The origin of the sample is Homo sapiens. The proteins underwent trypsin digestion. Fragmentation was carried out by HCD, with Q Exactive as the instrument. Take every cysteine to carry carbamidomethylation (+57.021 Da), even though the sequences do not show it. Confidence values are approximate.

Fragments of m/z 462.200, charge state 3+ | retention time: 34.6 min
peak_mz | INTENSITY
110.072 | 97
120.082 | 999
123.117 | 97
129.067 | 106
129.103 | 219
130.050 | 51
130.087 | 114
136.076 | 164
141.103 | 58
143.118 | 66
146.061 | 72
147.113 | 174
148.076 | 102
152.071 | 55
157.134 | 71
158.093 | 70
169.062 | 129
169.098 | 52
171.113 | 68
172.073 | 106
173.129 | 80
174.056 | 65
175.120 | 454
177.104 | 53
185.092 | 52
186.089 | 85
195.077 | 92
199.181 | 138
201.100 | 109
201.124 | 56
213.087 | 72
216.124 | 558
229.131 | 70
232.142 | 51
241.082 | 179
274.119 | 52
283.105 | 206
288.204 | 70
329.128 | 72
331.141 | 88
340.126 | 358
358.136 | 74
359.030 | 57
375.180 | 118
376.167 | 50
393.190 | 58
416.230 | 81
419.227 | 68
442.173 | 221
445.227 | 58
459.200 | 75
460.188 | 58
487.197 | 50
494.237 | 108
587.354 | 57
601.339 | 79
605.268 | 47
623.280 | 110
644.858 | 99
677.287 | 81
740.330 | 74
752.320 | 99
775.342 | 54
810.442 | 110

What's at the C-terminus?
R, that is, arginine.

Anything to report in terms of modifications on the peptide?
Yes. On the peptide: dioxidation on W10.

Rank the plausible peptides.
EGNGFQEETW(+31.99)R
Match confidence: fairly confident

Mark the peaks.
175.12 y1 | 393.19 y2 | 494.24 y3 | 623.28 y4 | 752.32 y5 | 358.14 b4 | 158.09 y1-NH3 | 375.18 y2-H2O | 376.17 y2-NH3 | 605.27 y4-H2O | 169.06 b2-H2O | 283.11 b3-H2O | 340.13 b4-H2O | 487.20 b5-H2O | 120.08 immonium F